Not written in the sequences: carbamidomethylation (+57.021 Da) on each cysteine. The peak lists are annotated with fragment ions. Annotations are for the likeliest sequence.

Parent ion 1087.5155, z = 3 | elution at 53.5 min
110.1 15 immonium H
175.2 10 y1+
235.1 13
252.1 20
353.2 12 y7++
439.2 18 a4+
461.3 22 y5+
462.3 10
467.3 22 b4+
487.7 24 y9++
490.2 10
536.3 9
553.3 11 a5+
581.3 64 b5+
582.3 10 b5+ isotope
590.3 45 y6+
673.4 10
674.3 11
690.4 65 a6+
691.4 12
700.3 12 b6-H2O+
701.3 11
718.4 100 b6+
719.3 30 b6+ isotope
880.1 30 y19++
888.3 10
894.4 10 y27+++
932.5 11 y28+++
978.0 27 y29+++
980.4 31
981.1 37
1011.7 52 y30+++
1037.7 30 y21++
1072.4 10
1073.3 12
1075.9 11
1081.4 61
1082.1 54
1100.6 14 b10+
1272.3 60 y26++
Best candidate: VETHNHPTAISPW(+31.99)PGAATGSGGEIRDEGATGR (0.35)

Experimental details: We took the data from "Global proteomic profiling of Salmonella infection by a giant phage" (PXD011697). This one is from Salmonella phage SPN3US. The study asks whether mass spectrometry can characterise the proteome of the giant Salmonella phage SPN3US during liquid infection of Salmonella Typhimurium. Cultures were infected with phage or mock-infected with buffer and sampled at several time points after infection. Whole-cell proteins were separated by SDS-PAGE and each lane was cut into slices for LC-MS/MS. Conditions of this sample: material: cells; medium: M9CA medium with glucose. For digestion, trypsin was used. Acquired on Orbitrap Fusion Lumos. Fragment tolerance: 0.5 m/z.